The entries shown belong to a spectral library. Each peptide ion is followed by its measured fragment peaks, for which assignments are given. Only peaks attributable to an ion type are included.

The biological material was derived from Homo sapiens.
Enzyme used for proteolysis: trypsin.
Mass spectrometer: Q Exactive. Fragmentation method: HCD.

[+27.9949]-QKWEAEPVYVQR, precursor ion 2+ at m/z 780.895
1. 136.075; 302 <imm(Y)>
2. 159.092; 493 <imm(W)>
3. 175.118; 1344 <y1>
4. 267.144; 3875 <b2-18>
5. 303.177; 684 <y2>
6. 316.128; 382 <internal WE>
7. 360.192; 332 <internal PVY>
8. 443.238; 639 <a3>
9. 453.224; 1610 <b3-18>
10. 454.214; 337 <b3-17>
11. 471.233; 2396 <b3>
12. 565.313; 402 <y4>
13. 600.280; 534 <b4>
14. 702.871; 451 <y11^2>
15. 761.428; 10000 <y6>
16. 771.889; 704 <precursor-18^2>
17. 800.360; 576 <b6>
18. 890.468; 2452 <y7>
19. 961.506; 5430 <y8>
20. 1090.547; 7915 <y9>
21. 1276.638; 5840 <y10>
Confidence in the match: strong